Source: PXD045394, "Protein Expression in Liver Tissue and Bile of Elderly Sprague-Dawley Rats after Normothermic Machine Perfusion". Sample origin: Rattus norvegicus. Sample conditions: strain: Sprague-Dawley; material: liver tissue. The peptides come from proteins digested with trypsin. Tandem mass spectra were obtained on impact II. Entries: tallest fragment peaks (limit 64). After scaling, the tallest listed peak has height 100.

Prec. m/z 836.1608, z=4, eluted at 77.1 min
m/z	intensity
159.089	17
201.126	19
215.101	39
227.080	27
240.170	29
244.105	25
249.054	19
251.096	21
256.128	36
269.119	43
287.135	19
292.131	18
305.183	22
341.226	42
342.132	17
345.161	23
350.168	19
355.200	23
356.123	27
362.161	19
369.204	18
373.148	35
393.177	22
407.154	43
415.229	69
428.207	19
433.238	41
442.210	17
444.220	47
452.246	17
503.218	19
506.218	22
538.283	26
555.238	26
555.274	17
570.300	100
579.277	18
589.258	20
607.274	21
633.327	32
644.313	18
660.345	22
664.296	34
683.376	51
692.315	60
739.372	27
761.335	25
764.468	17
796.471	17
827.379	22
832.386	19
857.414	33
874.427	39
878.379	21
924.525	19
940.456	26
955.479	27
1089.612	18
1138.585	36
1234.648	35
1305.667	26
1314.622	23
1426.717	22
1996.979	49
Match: VDYQTGPIVWGEPGTNGQHAFYQLIHQGTK
Chance of being right: 90%
Monoisotopic mass: 3340.6265 Da; Precursor error: -3.7 ppm; Intensity explained: 49%; From protein: Glucose-6-phosphate isomerase (Gpi, Q6P6V0); Taxon: Rattus norvegicus; Measured neutral mass: 3340.614 Da; Residues the ladder does not order: V1-D2, Y3-Q4, V9-E12, P13-H19, F21-Y22, G28-K30
Ion assignments: 305.18 is y3 | 433.24 is y4 | 570.30 is y5 | 683.38 is y6 | 796.47 is y7 | 924.53 is y8 | 1234.65 is y10 | 1305.67 is y11 | 1996.98 is y18 | 215.10 is b2 | 506.22 is b4 | 607.27 is b5 | 664.30 is b6 | 761.34 is b7 | 874.43 is b8 | 415.23 is y4-18 | 589.26 is b5-18 | 857.41 is b8-17 | 955.48 is b9-18 | 350.17 is a3 | 579.28 is a5 | 256.13 is internal TGP | 287.14 is internal QTG | 373.15 is internal WGE | 393.18 is internal YQT | 407.15 is internal DYQ | 159.09 is immonium W